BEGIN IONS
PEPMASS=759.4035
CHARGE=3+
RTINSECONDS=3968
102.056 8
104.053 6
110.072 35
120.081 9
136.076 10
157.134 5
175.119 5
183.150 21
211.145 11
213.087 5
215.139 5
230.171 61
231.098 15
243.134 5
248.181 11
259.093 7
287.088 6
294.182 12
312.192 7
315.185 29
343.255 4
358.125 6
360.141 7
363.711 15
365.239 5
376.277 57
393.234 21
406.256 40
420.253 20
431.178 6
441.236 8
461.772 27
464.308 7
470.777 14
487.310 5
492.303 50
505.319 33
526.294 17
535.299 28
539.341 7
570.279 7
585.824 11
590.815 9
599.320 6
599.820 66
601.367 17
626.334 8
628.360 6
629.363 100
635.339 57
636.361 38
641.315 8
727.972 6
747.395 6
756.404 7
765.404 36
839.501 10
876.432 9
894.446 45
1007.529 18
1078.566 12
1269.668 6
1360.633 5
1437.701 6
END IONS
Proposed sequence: (tmt)-YVHPLTEEAIEEMEK(tmt) - firm, 99%
Calculated mass: 2275.1812 Da; Cleavages seen: 14 of 14; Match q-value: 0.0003; Source protein: Ferrochelatase (FECH, A0A669CMI0); Residues: 144-158; Species: Oreochromis niloticus
Matched peaks:
m/z 629.363: b3
m/z 599.820: b8 2+
m/z 230.171: intact tag
m/z 376.277: y1
m/z 635.339: b9 2+
m/z 492.303: b2
m/z 894.446: y5
m/z 636.361: y3
m/z 765.404: y4
m/z 110.072: imm(H)
m/z 505.319: y2
m/z 315.185: b3 2+
m/z 535.299: b7 2+
m/z 461.772: b6-H2O 2+
m/z 183.150: int(PL-CO)
m/z 393.234: b1
m/z 420.253: b5 2+
m/z 1007.529: y6
m/z 526.294: b7-H2O 2+
m/z 601.367: a3
m/z 231.098: int(TE)
m/z 363.711: b4 2+
m/z 470.777: b6 2+
m/z 1078.566: y7
m/z 294.182: int(PLT-H2O)
m/z 211.145: int(PL)
m/z 839.501: b5
m/z 136.076: imm(Y)
m/z 876.432: y5-H2O
m/z 590.815: b8-H2O 2+
m/z 441.236: int(PLTE)
m/z 102.056: imm(E)
m/z 641.315: int(PLTEEA)
m/z 626.334: b9-H2O 2+
m/z 259.093: int(EE)
m/z 464.308: a2
m/z 570.279: int(PLTEE)
m/z 312.192: int(PLT)
m/z 360.141: int(TEE)
m/z 756.404: b11 2+
m/z 747.395: y4-H2O
m/z 104.053: imm(M)
m/z 431.178: int(TEEA)
m/z 1269.668: b9
m/z 1437.701: y10
m/z 487.310: y2-H2O
m/z 243.134: int(IE)
m/z 365.239: a1
m/z 215.139: int(LT)
m/z 213.087: int(TE-H2O)

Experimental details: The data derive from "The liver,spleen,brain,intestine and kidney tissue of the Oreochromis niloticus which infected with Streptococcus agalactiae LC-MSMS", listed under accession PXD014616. Derived from Oreochromis niloticus niloticus. The sample: fraction: 5. The peptides result from digestion with trypsin. Recorded with HCD fragmentation (instrument: Q Exactive).